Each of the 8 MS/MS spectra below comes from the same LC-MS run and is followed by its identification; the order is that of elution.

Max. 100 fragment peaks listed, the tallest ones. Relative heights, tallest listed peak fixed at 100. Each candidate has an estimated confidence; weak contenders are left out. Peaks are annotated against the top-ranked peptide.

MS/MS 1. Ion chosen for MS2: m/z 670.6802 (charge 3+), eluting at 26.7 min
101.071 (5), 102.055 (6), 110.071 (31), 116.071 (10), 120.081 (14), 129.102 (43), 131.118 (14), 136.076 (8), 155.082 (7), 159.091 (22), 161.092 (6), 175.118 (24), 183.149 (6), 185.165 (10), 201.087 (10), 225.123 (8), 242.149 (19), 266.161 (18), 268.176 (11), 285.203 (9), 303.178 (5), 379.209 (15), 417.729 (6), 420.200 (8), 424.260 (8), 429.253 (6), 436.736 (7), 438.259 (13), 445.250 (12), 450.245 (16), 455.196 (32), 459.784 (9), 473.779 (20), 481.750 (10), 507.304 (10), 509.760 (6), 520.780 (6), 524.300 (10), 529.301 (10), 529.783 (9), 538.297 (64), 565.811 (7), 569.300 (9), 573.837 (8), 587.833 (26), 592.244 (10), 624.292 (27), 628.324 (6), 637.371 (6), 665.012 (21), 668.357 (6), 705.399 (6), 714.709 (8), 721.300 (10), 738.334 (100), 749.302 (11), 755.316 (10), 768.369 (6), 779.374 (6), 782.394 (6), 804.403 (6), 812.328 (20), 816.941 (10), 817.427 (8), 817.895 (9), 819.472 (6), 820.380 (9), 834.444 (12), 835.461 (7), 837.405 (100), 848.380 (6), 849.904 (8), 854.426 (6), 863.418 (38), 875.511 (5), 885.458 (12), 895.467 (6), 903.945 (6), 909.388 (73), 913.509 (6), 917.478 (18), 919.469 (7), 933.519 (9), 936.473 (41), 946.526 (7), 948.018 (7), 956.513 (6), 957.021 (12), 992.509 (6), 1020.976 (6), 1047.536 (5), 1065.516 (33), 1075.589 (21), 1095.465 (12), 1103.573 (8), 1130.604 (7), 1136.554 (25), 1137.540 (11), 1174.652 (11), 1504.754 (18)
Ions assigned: 102.055 imm. E, 120.081 imm. F, 136.076 imm. Y, 175.118 y(1), 268.176 b(2)-17, 285.203 b(2), 509.760 y(7)(2+), 637.371 b(6), 665.012 prec-17(3+), 779.374 y(12)(2+), 854.426 y(6)-17, 863.418 y(14)(2+), 992.509 b(9)
ID: KRPAPSPEEFFERYTR
Reliability: very likely
Formula: C91H136N26O26
Likely co-fragmented peptide: KDKNGNFIWPGYGDNMR, charge 3, m/z 671.32; its peaks: 420.200 y(3), 755.316 y(6), 804.403 b(7), 909.388 y(8), 917.478 b(8), 1095.465 y(9)

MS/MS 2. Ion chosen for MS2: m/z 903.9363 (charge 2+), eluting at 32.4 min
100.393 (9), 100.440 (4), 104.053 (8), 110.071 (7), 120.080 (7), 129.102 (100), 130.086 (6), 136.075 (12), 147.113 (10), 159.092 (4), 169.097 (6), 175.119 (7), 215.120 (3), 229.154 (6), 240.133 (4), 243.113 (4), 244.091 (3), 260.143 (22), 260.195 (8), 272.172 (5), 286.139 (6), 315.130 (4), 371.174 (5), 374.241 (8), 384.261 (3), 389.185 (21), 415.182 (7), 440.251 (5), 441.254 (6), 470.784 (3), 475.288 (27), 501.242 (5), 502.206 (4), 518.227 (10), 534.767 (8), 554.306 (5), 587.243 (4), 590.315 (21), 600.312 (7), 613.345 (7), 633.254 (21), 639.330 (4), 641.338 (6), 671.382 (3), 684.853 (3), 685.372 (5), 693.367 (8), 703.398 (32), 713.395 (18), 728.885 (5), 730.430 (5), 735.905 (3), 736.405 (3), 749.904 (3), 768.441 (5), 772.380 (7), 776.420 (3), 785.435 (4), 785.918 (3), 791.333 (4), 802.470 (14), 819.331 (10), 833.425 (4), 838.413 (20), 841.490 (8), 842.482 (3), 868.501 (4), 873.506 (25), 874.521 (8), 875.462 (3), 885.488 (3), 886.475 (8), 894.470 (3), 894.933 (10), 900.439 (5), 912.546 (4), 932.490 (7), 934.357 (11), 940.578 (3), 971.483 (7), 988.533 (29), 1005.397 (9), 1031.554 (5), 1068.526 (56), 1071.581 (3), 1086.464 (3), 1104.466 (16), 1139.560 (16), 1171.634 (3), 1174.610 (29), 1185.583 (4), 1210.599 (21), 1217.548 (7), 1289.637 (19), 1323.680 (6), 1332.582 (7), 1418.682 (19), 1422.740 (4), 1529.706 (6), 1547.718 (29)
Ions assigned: 104.053 imm. M, 129.102 y(1)-18, 130.086 y(1)-17, 147.113 y(1), 159.092 imm. W, 243.113 b(2)-17, 260.143 b(2), 260.195 y(2), 286.139 int DAV, 371.174 b(3)-18, 374.241 y(3), 389.185 b(3), 475.288 y(4), 518.227 b(4), 590.315 y(5), 633.254 b(5), 703.398 y(6), 785.435 y(7)-17, 791.333 a(6), 802.470 y(7), 819.331 b(6), 838.413 y(14)(2+), 873.506 y(8), 894.933 prec-18(2+), 934.357 b(7), 988.533 y(9), 1005.397 b(8), 1086.464 b(9)-18, 1104.466 b(9), 1174.610 y(10), 1217.548 b(10), 1289.637 y(11), 1332.582 b(11), 1418.682 y(12), 1529.706 y(13)-18, 1547.718 y(13)
ID: MKEEDWDAVLDTNLK
Reliability: near certain
Formula: C78H123N19O28S
Likely co-fragmented peptide: AGRTDVLKVMNEAIAAPAQMSPNAPR, charge 3, m/z 903.47; its peaks: 175.119 y(1), 272.172 y(2), 501.242 b(5), 554.306 y(5), 600.312 b(6), 641.338 y(6), 713.395 b(7), 772.380 y(7), 841.490 b(8), 900.439 y(8), 1068.526 y(10), 1139.560 y(11), 1210.599 y(12), 1323.680 y(13)

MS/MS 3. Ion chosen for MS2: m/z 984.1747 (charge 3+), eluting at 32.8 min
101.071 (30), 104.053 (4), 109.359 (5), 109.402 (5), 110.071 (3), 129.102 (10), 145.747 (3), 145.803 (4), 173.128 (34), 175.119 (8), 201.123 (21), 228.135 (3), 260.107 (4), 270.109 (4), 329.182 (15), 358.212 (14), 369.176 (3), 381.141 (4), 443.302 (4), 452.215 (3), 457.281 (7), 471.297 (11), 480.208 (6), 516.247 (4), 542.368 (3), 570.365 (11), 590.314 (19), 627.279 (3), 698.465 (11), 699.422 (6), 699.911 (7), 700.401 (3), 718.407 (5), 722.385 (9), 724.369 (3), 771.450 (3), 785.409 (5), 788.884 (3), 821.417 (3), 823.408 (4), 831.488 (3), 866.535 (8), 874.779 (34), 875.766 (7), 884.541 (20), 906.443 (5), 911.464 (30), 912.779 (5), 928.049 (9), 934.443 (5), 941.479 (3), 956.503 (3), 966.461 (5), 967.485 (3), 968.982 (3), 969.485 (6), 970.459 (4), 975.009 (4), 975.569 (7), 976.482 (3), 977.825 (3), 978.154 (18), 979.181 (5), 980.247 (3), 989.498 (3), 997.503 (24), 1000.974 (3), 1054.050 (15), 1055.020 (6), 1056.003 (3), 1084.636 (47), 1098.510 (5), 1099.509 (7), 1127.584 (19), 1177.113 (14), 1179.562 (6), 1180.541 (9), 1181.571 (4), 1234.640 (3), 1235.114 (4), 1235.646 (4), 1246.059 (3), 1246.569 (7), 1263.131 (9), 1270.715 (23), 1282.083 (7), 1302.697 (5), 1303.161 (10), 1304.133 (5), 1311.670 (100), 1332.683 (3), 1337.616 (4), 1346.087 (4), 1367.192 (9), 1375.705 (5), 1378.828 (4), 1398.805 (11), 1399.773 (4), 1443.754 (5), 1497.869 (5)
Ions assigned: 101.071 imm. Q, 110.071 imm. H, 173.128 a(2), 175.119 y(1), 201.123 b(2), 270.109 int PGD, 329.182 b(3), 369.176 int PGDV, 516.247 int PGDVF, 722.385 y(12)(2+), 788.884 b(15)-18(2+), 823.408 y(14)(2+), 874.779 y(23)(3+), 966.461 b(18)-18(2+), 968.982 y(16)(2+), 969.485 y(16)(2+) M+1, 978.154 prec-18(3+), 997.503 y(17)(2+), 1054.050 y(18)(2+), 1127.584 y(19)(2+), 1177.113 y(20)(2+), 1234.640 y(21)(2+), 1263.131 y(22)(2+), 1303.161 y(23)-17(2+), 1311.670 y(23)(2+), 1367.192 y(24)-17(2+), 1375.705 y(24)(2+), 1443.754 y(12)
ID: TVQPGDVFIGYKSDSFHANGWSLIRR
Reliability: very likely
Formula: C134H200N38O38
Likely co-fragmented peptide: IPFIVKWPGVIKPGTTSK, charge 2, m/z 984.59; its peaks: 358.212 b(3), 471.297 b(4), 570.365 b(5), 590.314 y(6), 698.465 b(6), 718.407 y(7), 884.541 b(7), 1084.636 y(11), 1270.715 y(12), 1398.805 y(13)

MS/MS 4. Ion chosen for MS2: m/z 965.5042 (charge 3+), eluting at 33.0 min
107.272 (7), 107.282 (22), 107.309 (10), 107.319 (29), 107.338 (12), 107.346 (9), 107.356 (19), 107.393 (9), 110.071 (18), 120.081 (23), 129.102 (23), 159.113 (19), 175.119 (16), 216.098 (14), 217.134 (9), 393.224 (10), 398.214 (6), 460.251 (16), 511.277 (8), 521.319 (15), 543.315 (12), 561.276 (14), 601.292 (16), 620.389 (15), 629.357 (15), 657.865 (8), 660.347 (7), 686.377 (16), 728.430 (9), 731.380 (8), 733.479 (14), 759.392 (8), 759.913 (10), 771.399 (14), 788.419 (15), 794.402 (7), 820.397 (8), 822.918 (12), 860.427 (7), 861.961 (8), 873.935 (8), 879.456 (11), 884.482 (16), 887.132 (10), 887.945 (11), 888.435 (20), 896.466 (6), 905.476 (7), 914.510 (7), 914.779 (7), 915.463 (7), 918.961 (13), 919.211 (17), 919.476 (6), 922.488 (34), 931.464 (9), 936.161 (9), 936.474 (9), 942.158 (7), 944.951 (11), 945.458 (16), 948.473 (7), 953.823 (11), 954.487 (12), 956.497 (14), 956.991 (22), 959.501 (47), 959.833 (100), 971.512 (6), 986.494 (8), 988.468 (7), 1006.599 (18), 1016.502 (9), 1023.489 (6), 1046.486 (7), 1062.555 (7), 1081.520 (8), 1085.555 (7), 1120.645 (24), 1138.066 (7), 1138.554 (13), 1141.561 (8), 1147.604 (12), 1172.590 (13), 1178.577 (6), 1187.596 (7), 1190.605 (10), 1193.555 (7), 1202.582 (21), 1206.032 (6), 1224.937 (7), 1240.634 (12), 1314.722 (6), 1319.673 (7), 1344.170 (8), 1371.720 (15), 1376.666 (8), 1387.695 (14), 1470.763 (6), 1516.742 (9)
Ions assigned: 110.071 imm. H, 120.081 imm. F, 393.224 y(3), 521.319 y(4), 601.292 b(5), 620.389 y(5), 629.357 y(11)(2+), 657.865 y(12)(2+), 686.377 y(13)(2+), 733.479 y(6), 759.913 y(14)(2+), 771.399 b(7), 788.419 y(15)(2+), 861.961 y(16)(2+), 884.482 b(8), 896.466 y(17)-18(2+), 905.476 y(17)(2+), 922.488 y(26)(3+), 944.951 b(18)(2+), 945.458 b(18)(2+) M+1, 954.487 b(9)-17, 959.501 prec-18(3+), 959.833 prec-17(3+), 971.512 b(9), 988.468 b(19)(2+), 1006.599 y(9), 1062.555 y(20)(2+), 1081.520 b(21)(2+), 1085.555 b(10), 1120.645 y(10), 1138.066 b(22)(2+), 1147.604 y(22)(2+), 1172.590 b(11), 1178.577 b(23)-18(2+), 1187.596 b(23)(2+), 1314.722 y(12), 1319.673 b(12), 1376.666 b(13)
ID: ETRVDAVLSNSFGFGGHNSSVIVKRFA
Reliability: near certain
Formula: C128H200N38O39
Likely co-fragmented peptide: SVPFGDELKAQPQGGGVTLREADGGVVFDAEAVYGKGH, charge 4, m/z 965.23; its peaks: 398.214 y(4), 561.276 y(5), 660.347 y(6), 731.380 y(7), 860.427 y(8), 931.464 y(9), 1046.486 y(10), 1193.555 y(11)

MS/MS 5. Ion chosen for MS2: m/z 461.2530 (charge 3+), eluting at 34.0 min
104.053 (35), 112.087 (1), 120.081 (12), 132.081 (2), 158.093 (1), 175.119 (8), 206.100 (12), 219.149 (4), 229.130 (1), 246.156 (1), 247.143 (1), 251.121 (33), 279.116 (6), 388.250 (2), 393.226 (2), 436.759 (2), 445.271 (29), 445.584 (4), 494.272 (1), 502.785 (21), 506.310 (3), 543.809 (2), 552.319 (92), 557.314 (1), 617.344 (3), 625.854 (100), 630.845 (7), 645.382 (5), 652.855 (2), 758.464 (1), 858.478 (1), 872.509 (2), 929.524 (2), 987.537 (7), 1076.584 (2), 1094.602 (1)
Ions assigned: 104.053 imm. M, 112.087 imm. R-17, 120.081 imm. F, 158.093 y(1)-17, 175.119 y(1), 219.149 int FV-28, 229.130 y(2)-17, 246.156 y(2), 247.143 int FV, 251.121 a(2), 279.116 b(2), 388.250 y(6)(2+), 393.226 y(3), 436.759 y(7)-17(2+), 445.271 y(7)(2+), 494.272 y(8)-17(2+), 502.785 y(8)(2+), 506.310 y(4), 543.809 y(9)-17(2+), 552.319 y(9)(2+), 617.344 y(10)-17(2+), 625.854 y(10)(2+), 645.382 y(5)-17, 758.464 y(6)-17, 872.509 y(7)-17, 987.537 y(8)-17
ID: MFVDNIRIFAR
Reliability: near certain
Formula: C63H100N18O15S

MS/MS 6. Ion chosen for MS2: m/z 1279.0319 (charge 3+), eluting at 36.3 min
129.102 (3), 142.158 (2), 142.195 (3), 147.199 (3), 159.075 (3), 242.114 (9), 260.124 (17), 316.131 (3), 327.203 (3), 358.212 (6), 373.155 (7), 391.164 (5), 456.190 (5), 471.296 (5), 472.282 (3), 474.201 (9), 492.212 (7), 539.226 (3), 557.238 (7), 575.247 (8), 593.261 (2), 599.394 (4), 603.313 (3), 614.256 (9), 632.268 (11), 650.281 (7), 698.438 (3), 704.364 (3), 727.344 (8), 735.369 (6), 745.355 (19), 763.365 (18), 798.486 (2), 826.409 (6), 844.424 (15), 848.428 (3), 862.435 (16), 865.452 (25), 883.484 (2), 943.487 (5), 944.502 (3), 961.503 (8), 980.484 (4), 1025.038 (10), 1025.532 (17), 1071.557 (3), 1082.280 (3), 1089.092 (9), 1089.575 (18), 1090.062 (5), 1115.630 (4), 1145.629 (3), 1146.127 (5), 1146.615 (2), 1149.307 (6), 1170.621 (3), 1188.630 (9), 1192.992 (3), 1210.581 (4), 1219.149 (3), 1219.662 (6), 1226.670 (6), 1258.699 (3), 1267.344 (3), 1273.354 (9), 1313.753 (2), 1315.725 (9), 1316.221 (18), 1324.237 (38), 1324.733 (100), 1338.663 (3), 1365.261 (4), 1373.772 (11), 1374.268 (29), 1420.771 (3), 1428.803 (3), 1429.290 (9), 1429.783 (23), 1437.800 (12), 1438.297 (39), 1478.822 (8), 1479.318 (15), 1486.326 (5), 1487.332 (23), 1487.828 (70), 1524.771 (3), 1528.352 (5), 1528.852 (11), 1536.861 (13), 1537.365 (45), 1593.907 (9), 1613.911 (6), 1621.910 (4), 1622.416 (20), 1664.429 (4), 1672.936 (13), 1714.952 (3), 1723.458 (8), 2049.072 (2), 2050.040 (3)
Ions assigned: 159.075 b(2), 242.114 b(3)-18, 260.124 b(3), 327.203 int VVQ, 358.212 int PLF, 373.155 b(4)-18, 391.164 b(4), 471.296 int PLFI, 474.201 b(5)-18, 492.212 b(5), 575.247 b(6)-18, 593.261 b(6), 599.394 int PLFIK, 632.268 b(7)-18, 650.281 b(7), 704.364 y(6)-17, 735.369 a(8), 745.355 b(8)-18, 763.365 b(8), 844.424 b(9)-18, 848.428 y(8)-17, 862.435 b(9), 865.452 y(8), 883.484 y(16)(2+), 943.487 b(10)-18, 961.503 b(10), 980.484 y(9), 1025.038 y(19)(2+), 1025.532 y(19)(2+) M+1, 1071.557 b(11)-18, 1089.092 y(20)(2+), 1089.575 b(11), 1145.629 y(21)(2+), 1146.127 y(21)(2+) M+1, 1170.621 b(12)-18, 1188.630 b(12), 1210.581 y(11), 1219.149 y(22)(2+), 1273.354 prec-17(3+), 1315.725 y(24)-17(2+), 1316.221 y(24)-17(2+) M+1, 1324.237 y(24)(2+), 1324.733 y(24)(2+) M+1, 1338.663 y(12), 1365.261 y(25)-17(2+), 1373.772 y(25)(2+), 1374.268 y(25)(2+) M+1, 1428.803 y(26)-18(2+), 1429.290 y(26)-17(2+), 1429.783 y(26)-17(2+) M+1, 1437.800 y(26)(2+), 1438.297 y(26)(2+) M+1, 1478.822 y(27)-17(2+), 1479.318 y(27)-17(2+) M+1, 1487.332 y(27)(2+), 1487.828 y(27)(2+) M+1, 1524.771 y(14), 1528.352 y(28)-17(2+), 1528.852 y(28)-17(2+) M+1, 1536.861 y(28)(2+), 1537.365 y(28)(2+) M+1, 1621.910 y(30)(2+), 2049.072 y(19)
ID: SATMTTGLVVQVPLFIKPGEKISVKTEDGSYLGRVN
Reliability: near certain
Formula: C171H284N44O53S

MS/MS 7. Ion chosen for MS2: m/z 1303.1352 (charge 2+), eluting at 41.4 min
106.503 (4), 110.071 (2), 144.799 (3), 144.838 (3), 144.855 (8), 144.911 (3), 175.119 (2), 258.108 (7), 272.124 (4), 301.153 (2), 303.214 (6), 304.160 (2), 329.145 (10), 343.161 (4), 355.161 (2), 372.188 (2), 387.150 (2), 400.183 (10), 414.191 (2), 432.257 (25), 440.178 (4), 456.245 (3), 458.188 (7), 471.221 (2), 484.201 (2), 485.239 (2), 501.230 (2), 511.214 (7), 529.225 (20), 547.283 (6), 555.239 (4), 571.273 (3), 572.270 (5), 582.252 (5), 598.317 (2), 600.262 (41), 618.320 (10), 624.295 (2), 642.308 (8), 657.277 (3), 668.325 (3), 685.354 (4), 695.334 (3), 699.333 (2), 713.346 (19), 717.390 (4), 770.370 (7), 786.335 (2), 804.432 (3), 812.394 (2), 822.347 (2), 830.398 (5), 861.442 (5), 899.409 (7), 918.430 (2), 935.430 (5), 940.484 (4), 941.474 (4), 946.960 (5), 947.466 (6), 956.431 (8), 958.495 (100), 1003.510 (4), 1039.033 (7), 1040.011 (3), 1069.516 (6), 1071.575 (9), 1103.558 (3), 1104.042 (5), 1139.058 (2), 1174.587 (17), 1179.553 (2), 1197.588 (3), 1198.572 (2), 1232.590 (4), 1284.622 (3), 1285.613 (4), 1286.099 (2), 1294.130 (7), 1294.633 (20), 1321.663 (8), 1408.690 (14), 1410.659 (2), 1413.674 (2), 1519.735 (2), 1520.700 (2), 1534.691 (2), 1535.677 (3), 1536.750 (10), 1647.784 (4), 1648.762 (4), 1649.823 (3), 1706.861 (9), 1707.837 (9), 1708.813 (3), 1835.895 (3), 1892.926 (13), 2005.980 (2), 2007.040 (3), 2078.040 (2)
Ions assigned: 258.108 b(3), 272.124 int AAE, 301.153 a(4), 303.214 y(2), 329.145 b(4), 343.161 int AAEA, 372.188 a(5), 387.150 int DAAE, 400.183 b(5), 432.257 y(3), 501.230 a(6), 511.214 b(6)-18, 529.225 b(6), 547.283 y(4), 572.270 a(7), 582.252 b(7)-18, 600.262 b(7), 618.320 y(5), 685.354 a(8), 695.334 b(8)-18, 713.346 b(8), 717.390 y(6), 770.370 b(9), 861.442 y(8), 899.409 b(10), 940.484 y(9)-18, 941.474 y(9)-17, 946.960 y(18)(2+), 947.466 y(18)(2+) M+1, 956.431 b(11), 958.495 y(9), 1003.510 y(19)(2+), 1039.033 y(20)(2+), 1069.516 b(12), 1071.575 y(10), 1103.558 y(21)(2+), 1139.058 y(22)(2+), 1174.587 y(11), 1179.553 b(13)-18, 1197.588 b(13), 1284.622 b(14), 1294.130 prec-18(2+), 1294.633 prec-17(2+), 1321.663 y(12), 1408.690 y(13), 1413.674 b(15)-18, 1519.735 y(14)-17, 1534.691 b(16), 1536.750 y(14), 1647.784 b(17), 1649.823 y(15), 1706.861 y(16), 1835.895 y(17), 1892.926 y(18), 2005.980 y(19)
ID: AADAAEAIGEGLQSFCIPGSVADERK
Reliability: near certain
Formula: C110H177N31O40S

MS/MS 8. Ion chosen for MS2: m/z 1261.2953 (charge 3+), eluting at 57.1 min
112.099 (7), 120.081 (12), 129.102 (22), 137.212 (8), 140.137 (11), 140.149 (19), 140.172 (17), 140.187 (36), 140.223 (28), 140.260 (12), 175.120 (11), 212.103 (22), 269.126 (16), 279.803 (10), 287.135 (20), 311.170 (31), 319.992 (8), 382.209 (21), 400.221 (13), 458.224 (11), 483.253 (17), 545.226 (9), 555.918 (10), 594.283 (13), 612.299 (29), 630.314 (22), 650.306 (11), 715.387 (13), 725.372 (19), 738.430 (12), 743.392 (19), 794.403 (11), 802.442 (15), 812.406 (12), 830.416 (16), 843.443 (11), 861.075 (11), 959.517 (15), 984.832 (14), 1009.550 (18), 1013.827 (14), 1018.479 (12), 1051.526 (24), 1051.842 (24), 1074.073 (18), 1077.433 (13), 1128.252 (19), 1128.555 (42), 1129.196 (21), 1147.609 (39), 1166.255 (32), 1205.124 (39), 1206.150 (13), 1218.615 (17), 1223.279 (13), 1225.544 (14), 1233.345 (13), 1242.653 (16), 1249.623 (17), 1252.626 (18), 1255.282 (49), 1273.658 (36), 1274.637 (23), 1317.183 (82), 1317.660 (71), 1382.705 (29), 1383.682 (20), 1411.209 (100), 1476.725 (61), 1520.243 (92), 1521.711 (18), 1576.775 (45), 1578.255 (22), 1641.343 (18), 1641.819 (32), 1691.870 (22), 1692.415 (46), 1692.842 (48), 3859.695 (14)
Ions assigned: 120.081 imm. F, 175.120 y(1), 269.126 b(4)-18, 287.135 b(4), 382.209 b(5)-18, 400.221 b(5), 483.253 b(6)-18, 612.299 b(7)-18, 630.314 b(7), 725.372 b(8)-18, 743.392 b(8), 802.442 y(16)(2+), 812.406 b(9)-18, 830.416 b(9), 1009.550 y(20)(2+), 1018.479 b(11), 1074.073 y(21)(2+), 1147.609 y(22)(2+), 1205.124 y(23)(2+), 1223.279 y(35)(3+), 1255.282 prec-18(3+), 1273.658 y(24)(2+), 1317.183 y(25)(2+), 1382.705 y(26)(2+), 1411.209 y(27)(2+), 1476.725 y(28)(2+), 1520.243 y(29)(2+), 1576.775 y(30)(2+)
ID: GGATLTELSMGMSHDFETAIEEGATLVRVGTAIFGGR
Reliability: very likely
Formula: C162H261N45O55S2

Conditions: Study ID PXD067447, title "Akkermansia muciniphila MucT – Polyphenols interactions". Sample from Akkermansia muciniphila ATCC BAA-835. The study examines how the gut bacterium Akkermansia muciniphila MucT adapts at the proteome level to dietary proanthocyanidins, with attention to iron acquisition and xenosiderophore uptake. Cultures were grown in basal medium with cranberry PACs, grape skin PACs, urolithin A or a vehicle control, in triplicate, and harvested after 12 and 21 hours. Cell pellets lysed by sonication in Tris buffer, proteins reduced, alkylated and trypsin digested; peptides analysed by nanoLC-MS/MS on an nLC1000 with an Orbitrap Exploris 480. Conditions of this sample: strain: MucT (ATCC BAA-835); material: cells; medium: basal medium; treatment: vehicle control; time: 21 h. Protein digestion was performed with trypsin. MS instrument: Orbitrap Exploris 480 | fragmentation: HCD.